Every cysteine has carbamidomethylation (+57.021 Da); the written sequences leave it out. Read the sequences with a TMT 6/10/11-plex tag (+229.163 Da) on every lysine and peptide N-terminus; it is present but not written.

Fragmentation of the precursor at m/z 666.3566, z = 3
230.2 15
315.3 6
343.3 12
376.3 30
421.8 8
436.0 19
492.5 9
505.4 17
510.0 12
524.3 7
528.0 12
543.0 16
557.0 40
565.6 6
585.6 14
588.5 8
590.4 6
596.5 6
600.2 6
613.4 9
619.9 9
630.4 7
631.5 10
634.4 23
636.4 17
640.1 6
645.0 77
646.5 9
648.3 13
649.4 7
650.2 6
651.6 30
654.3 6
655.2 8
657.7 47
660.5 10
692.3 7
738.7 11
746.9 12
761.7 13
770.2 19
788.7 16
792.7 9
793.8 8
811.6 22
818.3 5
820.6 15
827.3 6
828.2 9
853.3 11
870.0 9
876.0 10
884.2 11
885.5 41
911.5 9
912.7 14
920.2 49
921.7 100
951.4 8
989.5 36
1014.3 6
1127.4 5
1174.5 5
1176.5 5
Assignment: NLRQELEGCYEK
Reliability: confident
Modified residues: only the fixed ones | Monoisotopic mass: 1996.0454 Da | Intensity explained: 24% | Protein: Angiomotin (AMOT, Q4VCS5) | Location: 447-458 | Species: Homo sapiens | Precursor neutral mass: 1996.048 Da | Order not fixed by the main ion series: N1-R3, Q4-E5, G8-Y10
Peaks accounted for:
| m/z | ion |
|---|---|
| 376.3 | y1 |
| 505.4 | y2 |
| 885.5 | y5 |
| 613.4 | b3 |
| 436.0 | b5++ |
| 492.5 | b6++ |
| 557.0 | b7++ |
| 746.9 | b10++ |
| 811.6 | b11++ |
| 619.9 | y8-H2O++ |
| 596.5 | b3-NH3 |
| 585.6 | b8++ or a3 |
| 660.5 | precursor-H2O+++ |

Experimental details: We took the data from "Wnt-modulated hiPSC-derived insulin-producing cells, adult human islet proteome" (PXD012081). Sample from Homo sapiens. The sample: run type: fraction series; material: hiPSC-derived pancreatic endocrine cells and adult pancreatic islets (mixed in TMT pool); extract: basic pH reversed-phase peptide fraction. Protease: trypsin. Instrument: Orbitrap Fusion (fragmentation by CID). Fragment tolerance: 0.5 m/z.